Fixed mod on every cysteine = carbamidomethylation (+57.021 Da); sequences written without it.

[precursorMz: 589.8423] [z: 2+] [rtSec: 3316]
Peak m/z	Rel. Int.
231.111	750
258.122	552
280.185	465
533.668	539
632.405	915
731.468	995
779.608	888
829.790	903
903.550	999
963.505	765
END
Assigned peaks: 632.405 is y6, 731.468 is y7 +V, 903.550 is y9 +TA, 258.122 is b2-H2O
Peptide: QFTAVTGLTLK
Confidence in the match: 90%
Formula: C54H91N13O16
Monoisotopic mass: 1177.6707 Da
Intensity explained: 45%
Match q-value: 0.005
Taxon: Paramecium tetraurelia

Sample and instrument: In terms of species, the sample is from Paramecium tetraurelia. Protein cleavage by trypsin. The data come from timsTOF Pro 2.